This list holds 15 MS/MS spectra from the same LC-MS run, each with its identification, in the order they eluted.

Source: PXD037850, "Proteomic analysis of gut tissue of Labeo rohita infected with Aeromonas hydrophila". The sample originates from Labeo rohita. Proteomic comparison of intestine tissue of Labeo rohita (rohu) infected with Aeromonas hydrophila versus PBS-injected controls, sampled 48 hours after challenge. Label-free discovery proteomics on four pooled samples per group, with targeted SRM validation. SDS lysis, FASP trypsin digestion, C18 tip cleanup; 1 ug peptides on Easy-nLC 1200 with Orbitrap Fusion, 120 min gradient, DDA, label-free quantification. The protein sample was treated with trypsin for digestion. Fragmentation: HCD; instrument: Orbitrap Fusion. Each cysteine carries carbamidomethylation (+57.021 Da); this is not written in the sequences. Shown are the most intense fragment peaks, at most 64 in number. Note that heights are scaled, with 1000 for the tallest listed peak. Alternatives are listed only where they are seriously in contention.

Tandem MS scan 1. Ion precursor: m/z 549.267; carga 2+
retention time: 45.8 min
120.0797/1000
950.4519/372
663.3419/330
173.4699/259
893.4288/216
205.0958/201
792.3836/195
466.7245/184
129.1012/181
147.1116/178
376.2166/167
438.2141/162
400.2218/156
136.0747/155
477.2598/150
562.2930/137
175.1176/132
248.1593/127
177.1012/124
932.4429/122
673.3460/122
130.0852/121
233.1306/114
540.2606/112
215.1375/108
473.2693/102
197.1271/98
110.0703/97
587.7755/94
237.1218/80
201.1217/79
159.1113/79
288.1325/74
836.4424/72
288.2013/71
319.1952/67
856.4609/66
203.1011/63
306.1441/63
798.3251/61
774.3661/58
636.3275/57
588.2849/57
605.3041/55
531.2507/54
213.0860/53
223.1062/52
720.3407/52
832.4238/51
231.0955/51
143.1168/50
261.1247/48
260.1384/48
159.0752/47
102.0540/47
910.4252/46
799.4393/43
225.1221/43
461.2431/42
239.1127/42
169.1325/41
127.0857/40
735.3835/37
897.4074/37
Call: FGTETWGATK
Posterior probability: 0.99
Modifications: none
Chemical formula: C50H72N12O16
Monoisotopic mass: 1096.5189 Da
Ion assignments: 147.1116 -> y1+; 248.1593 -> y2+; 319.1952 -> y3+; 376.2166 -> y4+; 562.2930 -> y5+; 663.3419 -> y6+; 792.3836 -> y7+; 893.4288 -> y8+; 950.4519 -> y9+; 205.0958 -> b2+; 306.1441 -> b3+; 129.1012 -> y1-H2O+; 130.0852 -> y1-NH3+; 774.3661 -> y7-H2O+; 438.2141 -> y8-H2O++; 932.4429 -> y9-H2O+; 466.7245 -> y9-H2O++; 288.1325 -> b3-H2O+; 177.1012 -> a2+; 540.2606 -> precursor-H2O++; 159.0752 -> int. GT; 203.1011 -> int. TE-CO; 213.0860 -> int. TE-H2O; 231.0955 -> int. TE; 102.0540 -> imm E; 120.0797 -> imm F

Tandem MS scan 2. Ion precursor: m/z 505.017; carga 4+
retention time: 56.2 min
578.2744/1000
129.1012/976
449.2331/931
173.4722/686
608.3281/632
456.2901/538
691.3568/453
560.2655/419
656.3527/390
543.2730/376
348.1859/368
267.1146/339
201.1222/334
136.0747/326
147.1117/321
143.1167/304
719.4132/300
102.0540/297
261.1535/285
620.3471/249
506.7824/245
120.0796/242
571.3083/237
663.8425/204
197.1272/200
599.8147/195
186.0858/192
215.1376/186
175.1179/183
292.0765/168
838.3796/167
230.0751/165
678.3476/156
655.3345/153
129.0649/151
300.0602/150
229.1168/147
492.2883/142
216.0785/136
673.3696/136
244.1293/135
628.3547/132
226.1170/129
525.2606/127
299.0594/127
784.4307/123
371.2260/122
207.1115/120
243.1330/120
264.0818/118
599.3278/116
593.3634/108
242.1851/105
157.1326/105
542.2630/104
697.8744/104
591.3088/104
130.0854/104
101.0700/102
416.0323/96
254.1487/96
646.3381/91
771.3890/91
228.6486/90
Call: KLEGDIKDLEGQIETSNK
Posterior probability: 0.99
Modifications: none
Chemical formula: C85H145N23O33
Monoisotopic mass: 2016.0375 Da
Ion assignments: 147.1117 -> y1+; 261.1535 -> y2+; 348.1859 -> y3+; 449.2331 -> y4+; 578.2744 -> y5+; 691.3568 -> y6+; 242.1851 -> b2+; 371.2260 -> b3+; 543.2730 -> b5+; 656.3527 -> b6+; 506.7824 -> b9++; 571.3083 -> b10++; 599.8147 -> b11++; 663.8425 -> b12++; 129.1012 -> y1-H2O+; 130.0854 -> y1-NH3+; 244.1293 -> y2-NH3+; 560.2655 -> y5-H2O+; 525.2606 -> b5-H2O+; 655.3345 -> b12-NH3++; 101.0700 -> imm Q; 102.0540 -> imm E

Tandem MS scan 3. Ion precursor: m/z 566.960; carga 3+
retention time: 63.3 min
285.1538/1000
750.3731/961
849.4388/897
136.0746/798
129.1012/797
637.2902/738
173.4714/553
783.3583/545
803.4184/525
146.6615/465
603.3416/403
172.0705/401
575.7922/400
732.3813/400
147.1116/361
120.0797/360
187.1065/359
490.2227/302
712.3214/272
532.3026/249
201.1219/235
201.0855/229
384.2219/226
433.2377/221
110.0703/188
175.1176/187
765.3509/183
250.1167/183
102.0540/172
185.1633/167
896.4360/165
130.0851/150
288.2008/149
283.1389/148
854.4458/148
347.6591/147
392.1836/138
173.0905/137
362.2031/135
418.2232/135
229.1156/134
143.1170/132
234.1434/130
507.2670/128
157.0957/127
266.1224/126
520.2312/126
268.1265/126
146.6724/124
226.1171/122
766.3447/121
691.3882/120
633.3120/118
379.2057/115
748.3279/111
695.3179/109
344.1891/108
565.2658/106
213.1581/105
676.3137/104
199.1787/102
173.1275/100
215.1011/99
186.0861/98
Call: QGPQATEAIAEAVAQSK
Posterior probability: 0.99
Modifications: none
Chemical formula: C71H119N21O27
Monoisotopic mass: 1697.8584 Da
Ion assignments: 147.1116 -> y1+; 234.1434 -> y2+; 362.2031 -> y3+; 433.2377 -> y4+; 532.3026 -> y5+; 603.3416 -> y6+; 732.3813 -> y7+; 803.4184 -> y8+; 186.0861 -> b2+; 283.1389 -> b3+; 712.3214 -> b7+; 783.3583 -> b8+; 896.4360 -> b9+; 129.1012 -> y1-H2O+; 130.0851 -> y1-NH3+; 344.1891 -> y3-H2O+; 173.0905 -> y3-NH3++; 565.2658 -> b6-H2O+; 765.3509 -> b8-H2O+; 102.0540 -> imm E
Apparently also in the isolation window: NGLVLFGNDGK/2 at m/z 567.30, with 172.0705 -> b2+; 285.1538 -> b3+; 384.2219 -> b4+; 490.2227 -> y5+; 637.2902 -> y6+; 750.3731 -> y7+; 849.4388 -> y8+

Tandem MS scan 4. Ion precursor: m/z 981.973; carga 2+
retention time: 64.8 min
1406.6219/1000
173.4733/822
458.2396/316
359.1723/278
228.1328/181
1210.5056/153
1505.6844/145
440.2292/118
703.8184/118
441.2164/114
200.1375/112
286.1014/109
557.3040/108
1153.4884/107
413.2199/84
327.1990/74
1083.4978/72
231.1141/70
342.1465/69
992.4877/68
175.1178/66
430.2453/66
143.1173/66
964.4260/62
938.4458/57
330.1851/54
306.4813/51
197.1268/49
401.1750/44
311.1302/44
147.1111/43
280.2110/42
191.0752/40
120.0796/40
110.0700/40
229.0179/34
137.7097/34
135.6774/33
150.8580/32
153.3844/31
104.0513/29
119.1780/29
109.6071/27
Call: QVMVVPVGPTCEEYAQR
Posterior probability: 0.90
Modifications: only the fixed ones
Chemical formula: C84H135N23O27S2
Monoisotopic mass: 1961.9339 Da
Ion assignments: 175.1178 -> y1+; 1153.4884 -> y9+; 1210.5056 -> y10+; 1406.6219 -> y12+; 703.8184 -> y12++; 1505.6844 -> y13+; 228.1328 -> b2+; 359.1723 -> b3+; 458.2396 -> b4+; 557.3040 -> b5+; 342.1465 -> b3-NH3+; 440.2292 -> b4-H2O+; 441.2164 -> b4-NH3+; 200.1375 -> a2+; 430.2453 -> a4+; 197.1268 -> int. VP; 231.1141 -> int. VM; 330.1851 -> int. VMV; 104.0513 -> imm M

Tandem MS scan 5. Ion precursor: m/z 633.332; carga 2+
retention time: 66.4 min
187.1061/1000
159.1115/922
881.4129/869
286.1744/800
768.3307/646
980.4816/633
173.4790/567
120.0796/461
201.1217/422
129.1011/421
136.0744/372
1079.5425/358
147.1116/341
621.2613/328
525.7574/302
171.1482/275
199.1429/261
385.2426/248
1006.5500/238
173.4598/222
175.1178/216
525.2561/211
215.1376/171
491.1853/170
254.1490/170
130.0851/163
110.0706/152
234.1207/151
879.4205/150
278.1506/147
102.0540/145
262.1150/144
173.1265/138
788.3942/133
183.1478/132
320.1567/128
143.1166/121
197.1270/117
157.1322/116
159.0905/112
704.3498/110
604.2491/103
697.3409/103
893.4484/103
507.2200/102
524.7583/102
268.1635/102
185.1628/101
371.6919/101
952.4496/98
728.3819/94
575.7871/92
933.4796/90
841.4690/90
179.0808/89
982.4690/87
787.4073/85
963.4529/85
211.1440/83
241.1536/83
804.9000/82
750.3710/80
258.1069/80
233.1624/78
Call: SVVVLFNNDMK
Posterior probability: 0.99
Modifications: none
Chemical formula: C56H92N14O17S
Monoisotopic mass: 1264.6486 Da
Ion assignments: 147.1116 -> y1+; 278.1506 -> y2+; 507.2200 -> y4+; 621.2613 -> y5+; 768.3307 -> y6+; 881.4129 -> y7+; 980.4816 -> y8+; 1079.5425 -> y9+; 187.1061 -> b2+; 286.1744 -> b3+; 385.2426 -> b4+; 129.1011 -> y1-H2O+; 130.0851 -> y1-NH3+; 963.4529 -> y8-NH3+; 268.1635 -> b3-H2O+; 159.1115 -> a2+; 171.1482 -> int. VV-CO; 199.1429 -> int. VV; 234.1207 -> int. FN-CO; 262.1150 -> int. FN; 491.1853 -> int. FNND; 120.0796 -> imm F

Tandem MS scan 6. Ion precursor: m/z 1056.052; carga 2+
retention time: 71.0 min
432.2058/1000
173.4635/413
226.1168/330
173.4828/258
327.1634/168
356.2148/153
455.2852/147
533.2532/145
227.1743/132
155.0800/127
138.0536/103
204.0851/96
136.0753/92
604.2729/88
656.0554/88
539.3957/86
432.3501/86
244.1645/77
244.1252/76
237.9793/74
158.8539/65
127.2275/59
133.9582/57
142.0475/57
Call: IIEVAPQVATQNVNTTPGATS
Posterior probability: 0.90
Modifications: none
Chemical formula: C90H151N25O33
Monoisotopic mass: 2110.0906 Da
Ion assignments: 432.2058 -> y5+; 533.2532 -> y6+; 227.1743 -> b2+; 356.2148 -> b3+; 455.2852 -> b4+; 226.1168 -> int. PGA; 327.1634 -> int. TPGA

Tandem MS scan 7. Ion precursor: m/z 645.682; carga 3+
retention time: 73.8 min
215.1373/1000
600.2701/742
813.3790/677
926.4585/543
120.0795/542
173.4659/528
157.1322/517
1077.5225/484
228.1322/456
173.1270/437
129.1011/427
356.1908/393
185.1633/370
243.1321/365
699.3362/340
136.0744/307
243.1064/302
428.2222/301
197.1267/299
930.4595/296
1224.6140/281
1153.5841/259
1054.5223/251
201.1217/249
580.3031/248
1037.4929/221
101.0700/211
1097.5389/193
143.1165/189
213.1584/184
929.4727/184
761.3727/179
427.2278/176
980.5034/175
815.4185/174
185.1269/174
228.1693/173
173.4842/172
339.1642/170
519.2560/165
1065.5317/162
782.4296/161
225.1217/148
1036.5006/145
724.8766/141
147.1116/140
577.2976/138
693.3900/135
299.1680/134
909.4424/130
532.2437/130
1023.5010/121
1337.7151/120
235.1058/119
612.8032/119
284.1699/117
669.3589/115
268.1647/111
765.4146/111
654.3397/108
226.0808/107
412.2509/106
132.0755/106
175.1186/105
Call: ELLNQLAVQLNVGDGSHK
Posterior probability: 0.99
Modifications: none
Chemical formula: C83H139N25O28
Monoisotopic mass: 1934.0221 Da
Ion assignments: 147.1116 -> y1+; 284.1699 -> y2+; 428.2222 -> y4+; 600.2701 -> y6+; 699.3362 -> y7+; 813.3790 -> y8+; 926.4585 -> y9+; 1054.5223 -> y10+; 1153.5841 -> y11+; 577.2976 -> y11++; 1224.6140 -> y12+; 1337.7151 -> y13+; 669.3589 -> y13++; 243.1321 -> b2+; 782.4296 -> b7+; 129.1011 -> y1-H2O+; 909.4424 -> y9-NH3+; 1036.5006 -> y10-H2O+; 1037.4929 -> y10-NH3+; 519.2560 -> y10-NH3++; 724.8766 -> y14-NH3++; 225.1217 -> b2-H2O+; 580.3031 -> b5-H2O+; 693.3900 -> b6-H2O+; 765.4146 -> b7-NH3+; 215.1373 -> a2+; 157.1322 -> int. LA-CO; 185.1269 -> int. LA; 228.1322 -> int. LN; 243.1064 -> int. NQ; 299.1680 -> int. AVQ; 356.1908 -> int. LNQ; 412.2509 -> int. QLAV; 427.2278 -> int. NQLA; 101.0700 -> imm Q

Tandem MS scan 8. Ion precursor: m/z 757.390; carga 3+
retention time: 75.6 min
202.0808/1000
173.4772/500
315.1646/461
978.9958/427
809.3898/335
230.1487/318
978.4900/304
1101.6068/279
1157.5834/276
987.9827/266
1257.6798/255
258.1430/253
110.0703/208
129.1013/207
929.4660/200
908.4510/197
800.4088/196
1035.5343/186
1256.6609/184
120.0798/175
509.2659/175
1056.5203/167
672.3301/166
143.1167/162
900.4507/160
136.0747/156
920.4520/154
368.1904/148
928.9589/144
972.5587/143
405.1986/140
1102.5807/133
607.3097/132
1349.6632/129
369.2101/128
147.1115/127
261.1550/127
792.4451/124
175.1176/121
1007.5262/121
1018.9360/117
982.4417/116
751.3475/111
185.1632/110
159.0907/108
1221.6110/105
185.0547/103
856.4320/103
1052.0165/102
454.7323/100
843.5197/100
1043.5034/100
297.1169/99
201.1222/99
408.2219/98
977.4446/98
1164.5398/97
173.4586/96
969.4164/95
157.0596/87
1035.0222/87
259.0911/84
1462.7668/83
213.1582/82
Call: SNLVEQHIQDVVVHYTFNK
Posterior probability: 0.99
Modifications: none
Chemical formula: C102H156N28O31
Monoisotopic mass: 2269.1491 Da
Ion assignments: 147.1115 -> y1+; 261.1550 -> y2+; 408.2219 -> y3+; 509.2659 -> y4+; 672.3301 -> y5+; 809.3898 -> y6+; 405.1986 -> y6++; 908.4510 -> y7+; 454.7323 -> y7++; 1007.5262 -> y8+; 1221.6110 -> y10+; 1349.6632 -> y11+; 1462.7668 -> y12+; 800.4088 -> y13++; 928.9589 -> y15++; 978.4900 -> y16++; 1035.0222 -> y17++; 202.0808 -> b2+; 315.1646 -> b3+; 1164.5398 -> b10+; 129.1013 -> y1-H2O+; 920.4520 -> y15-NH3++; 185.0547 -> b2-NH3+; 185.1632 -> int. LV-CO; 213.1582 -> int. LV; 110.0703 -> imm H; 120.0798 -> imm F; 136.0747 -> imm Y; 929.4660 -> y15++ M+1; 978.9958 -> y16++ M+1

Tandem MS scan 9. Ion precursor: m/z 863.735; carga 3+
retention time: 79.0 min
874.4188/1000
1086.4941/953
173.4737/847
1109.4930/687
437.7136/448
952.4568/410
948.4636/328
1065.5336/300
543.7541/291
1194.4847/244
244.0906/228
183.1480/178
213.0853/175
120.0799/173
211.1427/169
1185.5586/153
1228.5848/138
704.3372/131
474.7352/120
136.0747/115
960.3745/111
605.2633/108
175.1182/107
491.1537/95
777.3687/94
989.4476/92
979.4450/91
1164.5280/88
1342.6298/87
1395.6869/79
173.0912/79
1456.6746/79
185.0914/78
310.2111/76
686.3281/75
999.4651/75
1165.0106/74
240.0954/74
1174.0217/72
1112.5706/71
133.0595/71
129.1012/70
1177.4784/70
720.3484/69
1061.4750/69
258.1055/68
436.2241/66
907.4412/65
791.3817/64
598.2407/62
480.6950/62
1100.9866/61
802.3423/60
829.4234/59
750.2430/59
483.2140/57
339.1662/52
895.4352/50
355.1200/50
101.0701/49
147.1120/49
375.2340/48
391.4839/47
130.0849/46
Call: FSPLCVSCNEPIVPDPGSEETVR
Posterior probability: 0.99
Modifications: only the fixed ones
Chemical formula: C110H173N29O39S2
Monoisotopic mass: 2588.1887 Da
Ion assignments: 175.1182 -> y1+; 375.2340 -> y3+; 720.3484 -> y6+; 777.3687 -> y7+; 874.4188 -> y8+; 437.7136 -> y8++; 989.4476 -> y9+; 1086.4941 -> y10+; 543.7541 -> y10++; 1185.5586 -> y11+; 1395.6869 -> y13+; 605.2633 -> b5+; 704.3372 -> b6+; 791.3817 -> b7+; 1194.4847 -> b10+; 686.3281 -> b6-H2O+; 183.1480 -> int. PL-CO; 185.0914 -> int. SP; 211.1427 -> int. PL; 213.0853 -> int. PD; 244.0906 -> int. NE; 310.2111 -> int. PIV; 491.1537 -> int. SCNE; 120.0799 -> imm F

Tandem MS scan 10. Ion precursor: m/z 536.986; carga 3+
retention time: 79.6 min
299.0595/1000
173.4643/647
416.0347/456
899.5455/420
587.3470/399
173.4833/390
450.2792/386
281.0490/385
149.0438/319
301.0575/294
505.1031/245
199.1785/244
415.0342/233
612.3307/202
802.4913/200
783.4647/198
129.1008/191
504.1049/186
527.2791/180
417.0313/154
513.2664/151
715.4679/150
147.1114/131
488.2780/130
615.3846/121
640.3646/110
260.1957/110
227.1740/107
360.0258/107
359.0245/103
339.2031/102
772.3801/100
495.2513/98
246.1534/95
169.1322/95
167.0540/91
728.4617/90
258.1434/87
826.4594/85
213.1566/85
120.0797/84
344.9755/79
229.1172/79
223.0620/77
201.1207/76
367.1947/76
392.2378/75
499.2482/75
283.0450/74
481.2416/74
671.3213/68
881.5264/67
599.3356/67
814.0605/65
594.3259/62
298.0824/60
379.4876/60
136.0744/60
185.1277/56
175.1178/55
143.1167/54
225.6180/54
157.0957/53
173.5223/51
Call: LLVESGLNPVVLEAR
Posterior probability: 0.90
Modifications: none
Chemical formula: C72H125N19O22
Monoisotopic mass: 1607.9247 Da
Ion assignments: 175.1178 -> y1+; 246.1534 -> y2+; 488.2780 -> y4+; 587.3470 -> y5+; 783.4647 -> y7+; 392.2378 -> y7++; 227.1740 -> b2+; 599.3356 -> b6+; 826.4594 -> b8+; 199.1785 -> a2+
Apparently also in the isolation window: QAAIEVVPSASALIIK/3 at m/z 537.32, with 147.1114 -> y1+; 260.1957 -> y2+; 513.2664 -> b5+; 612.3307 -> b6+; 715.4679 -> y7+; 899.5455 -> y9+

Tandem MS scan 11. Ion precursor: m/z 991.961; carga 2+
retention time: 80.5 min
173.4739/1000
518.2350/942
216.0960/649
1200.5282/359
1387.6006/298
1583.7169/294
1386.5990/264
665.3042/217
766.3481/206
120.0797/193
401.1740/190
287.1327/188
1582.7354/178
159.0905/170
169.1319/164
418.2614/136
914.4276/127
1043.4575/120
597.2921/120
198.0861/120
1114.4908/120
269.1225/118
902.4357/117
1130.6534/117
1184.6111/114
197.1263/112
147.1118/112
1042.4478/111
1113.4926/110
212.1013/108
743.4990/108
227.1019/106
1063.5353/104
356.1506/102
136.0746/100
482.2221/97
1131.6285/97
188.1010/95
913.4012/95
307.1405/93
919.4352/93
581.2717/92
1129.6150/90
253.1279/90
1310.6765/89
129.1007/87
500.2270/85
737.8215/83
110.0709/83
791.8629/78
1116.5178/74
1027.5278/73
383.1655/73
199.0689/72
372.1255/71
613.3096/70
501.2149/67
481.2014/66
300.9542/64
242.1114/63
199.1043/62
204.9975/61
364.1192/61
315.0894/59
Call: NTANPVWSAEFTFPNCK
Posterior probability: 0.99
Modifications: only the fixed ones
Chemical formula: C89H127N23O27S
Monoisotopic mass: 1981.8992 Da
Ion assignments: 147.1118 -> y1+; 307.1405 -> y2+; 518.2350 -> y4+; 665.3042 -> y5+; 766.3481 -> y6+; 1042.4478 -> y8+; 1113.4926 -> y9+; 1200.5282 -> y10+; 1386.5990 -> y11+; 1582.7354 -> y13+; 791.8629 -> y13++; 216.0960 -> b2+; 287.1327 -> b3+; 401.1740 -> b4+; 597.2921 -> b6+; 129.1007 -> y1-H2O+; 500.2270 -> y4-H2O+; 198.0861 -> b2-H2O+; 199.0689 -> b2-NH3+; 269.1225 -> b3-H2O+; 383.1655 -> b4-H2O+; 481.2014 -> b5-NH3+; 188.1010 -> a2+; 169.1319 -> int. PV-CO; 197.1263 -> int. PV; 212.1013 -> int. NP; 120.0797 -> imm F; 159.0905 -> imm W; 1043.4575 -> y8+ M+1; 1114.4908 -> y9+ M+1; 1387.6006 -> y11+ M+1

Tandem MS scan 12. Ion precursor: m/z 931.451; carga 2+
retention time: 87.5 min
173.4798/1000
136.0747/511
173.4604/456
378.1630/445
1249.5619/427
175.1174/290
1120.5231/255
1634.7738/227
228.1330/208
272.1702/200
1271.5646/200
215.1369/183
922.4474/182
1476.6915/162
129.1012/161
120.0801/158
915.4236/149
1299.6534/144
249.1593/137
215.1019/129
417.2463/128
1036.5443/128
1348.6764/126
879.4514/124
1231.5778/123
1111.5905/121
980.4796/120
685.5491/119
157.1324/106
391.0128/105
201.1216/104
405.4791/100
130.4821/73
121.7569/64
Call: VQSANIESEMQDLLER
Posterior probability: 0.90
Modifications: none
Chemical formula: C76H128N22O30S
Monoisotopic mass: 1860.8887 Da
Ion assignments: 175.1174 -> y1+; 417.2463 -> y3+; 1120.5231 -> y9+; 1249.5619 -> y10+; 1476.6915 -> y12+; 1634.7738 -> y14+; 228.1330 -> b2+; 1231.5778 -> y10-H2O+; 922.4474 -> precursor-H2O++

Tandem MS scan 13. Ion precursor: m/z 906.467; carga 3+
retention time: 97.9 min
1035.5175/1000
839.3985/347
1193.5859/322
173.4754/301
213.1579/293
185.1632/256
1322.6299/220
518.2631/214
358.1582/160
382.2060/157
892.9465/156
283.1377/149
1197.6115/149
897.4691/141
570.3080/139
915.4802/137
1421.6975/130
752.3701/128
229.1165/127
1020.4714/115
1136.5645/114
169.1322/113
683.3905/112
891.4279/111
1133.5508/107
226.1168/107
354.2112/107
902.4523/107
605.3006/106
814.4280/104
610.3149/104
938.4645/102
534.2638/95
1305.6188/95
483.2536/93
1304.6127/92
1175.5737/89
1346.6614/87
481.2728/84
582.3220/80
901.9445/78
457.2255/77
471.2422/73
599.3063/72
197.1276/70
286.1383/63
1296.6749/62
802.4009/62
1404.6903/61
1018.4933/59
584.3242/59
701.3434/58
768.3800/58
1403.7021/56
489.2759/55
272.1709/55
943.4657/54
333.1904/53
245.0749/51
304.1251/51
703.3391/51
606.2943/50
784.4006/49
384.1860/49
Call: VLLDELMTPQGVVEGTPVSFANSWK
Posterior probability: 0.99
Modifications: none
Chemical formula: C123H193N29O38S
Monoisotopic mass: 2716.3782 Da
Ion assignments: 333.1904 -> y2+; 534.2638 -> y4+; 605.3006 -> y5+; 752.3701 -> y6+; 839.3985 -> y7+; 938.4645 -> y8+; 1035.5175 -> y9+; 518.2631 -> y9++; 1136.5645 -> y10+; 1193.5859 -> y11+; 1322.6299 -> y12+; 1421.6975 -> y13+; 901.9445 -> y17++; 213.1579 -> b2+; 570.3080 -> b5+; 683.3905 -> b6+; 814.4280 -> b7+; 915.4802 -> b8+; 1197.6115 -> b11+; 1296.6749 -> b12+; 1018.4933 -> y9-NH3+; 1175.5737 -> y11-H2O+; 1304.6127 -> y12-H2O+; 892.9465 -> y17-H2O++; 943.4657 -> y18-H2O++; 897.4691 -> b8-H2O+; 185.1632 -> a2+; 169.1322 -> int. PV-CO; 197.1276 -> int. PV; 226.1168 -> int. PQ; 229.1165 -> int. LD; 245.0749 -> int. DE; 283.1377 -> int. PQG; 286.1383 -> int. VEG; 358.1582 -> int. LDE; 382.2060 -> int. PQGV; 384.1860 -> int. TPQG; 471.2422 -> int. LLDE; 481.2728 -> int. PQGVV; 610.3149 -> int. PQGVVE; 902.4523 -> y17++ M+1; 1305.6188 -> y12-H2O+ M+1

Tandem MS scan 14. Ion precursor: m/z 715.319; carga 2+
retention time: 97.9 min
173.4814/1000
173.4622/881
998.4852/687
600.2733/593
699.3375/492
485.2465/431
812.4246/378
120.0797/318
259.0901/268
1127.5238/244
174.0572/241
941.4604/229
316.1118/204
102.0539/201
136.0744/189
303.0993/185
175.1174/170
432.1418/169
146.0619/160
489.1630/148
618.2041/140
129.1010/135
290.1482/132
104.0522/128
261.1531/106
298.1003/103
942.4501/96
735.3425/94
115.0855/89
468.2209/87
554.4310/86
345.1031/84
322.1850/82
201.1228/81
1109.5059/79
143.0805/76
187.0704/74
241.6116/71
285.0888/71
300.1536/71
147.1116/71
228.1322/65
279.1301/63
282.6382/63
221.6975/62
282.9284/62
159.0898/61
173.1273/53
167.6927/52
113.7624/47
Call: [+42.0106]-MEEGELVDYFR
Posterior probability: 0.99
Modifications: acetylation on the N-terminus
Chemical formula: C63H92N14O22S
Monoisotopic mass: 1428.6231 Da
Ion assignments: 175.1174 -> y1+; 322.1850 -> y2+; 485.2465 -> y3+; 600.2733 -> y4+; 699.3375 -> y5+; 812.4246 -> y6+; 941.4604 -> y7+; 998.4852 -> y8+; 1127.5238 -> y9+; 174.0572 -> b1+; 303.0993 -> b2+; 432.1418 -> b3+; 489.1630 -> b4+; 618.2041 -> b5+; 468.2209 -> y3-NH3+; 1109.5059 -> y9-H2O+; 285.0888 -> b2-H2O+; 146.0619 -> a1+; 187.0704 -> int. EG; 259.0901 -> int. EE; 298.1003 -> int. EEG-H2O; 300.1536 -> int. GEL; 316.1118 -> int. EEG; 102.0539 -> imm E; 104.0522 -> imm M; 120.0797 -> imm F; 136.0744 -> imm Y

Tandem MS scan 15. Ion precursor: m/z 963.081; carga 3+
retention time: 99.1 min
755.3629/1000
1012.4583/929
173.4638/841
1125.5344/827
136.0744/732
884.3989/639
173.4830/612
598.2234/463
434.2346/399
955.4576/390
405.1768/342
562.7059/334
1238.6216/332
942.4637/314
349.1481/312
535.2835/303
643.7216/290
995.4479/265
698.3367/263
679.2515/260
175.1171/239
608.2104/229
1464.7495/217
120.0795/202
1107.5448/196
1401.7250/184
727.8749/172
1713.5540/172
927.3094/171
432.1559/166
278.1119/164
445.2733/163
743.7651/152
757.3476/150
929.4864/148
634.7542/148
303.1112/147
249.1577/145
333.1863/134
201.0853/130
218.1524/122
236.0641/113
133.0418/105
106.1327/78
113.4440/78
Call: QNCFDDFQCAAEYLIQEGYTTASR
Posterior probability: 0.90
Modifications: only the fixed ones
Chemical formula: C123H179N33O44S2
Monoisotopic mass: 2886.2225 Da
Ion assignments: 175.1171 -> y1+; 333.1863 -> y3+; 434.2346 -> y4+; 535.2835 -> y5+; 698.3367 -> y6+; 755.3629 -> y7+; 884.3989 -> y8+; 1012.4583 -> y9+; 1125.5344 -> y10+; 1238.6216 -> y11+; 927.3094 -> b7+; 995.4479 -> y9-NH3+; 1107.5448 -> y10-H2O+; 757.3476 -> y13-NH3++; 201.0853 -> int. AE; 303.1112 -> int. CAA; 120.0795 -> imm F; 133.0418 -> imm C(cam); 136.0744 -> imm Y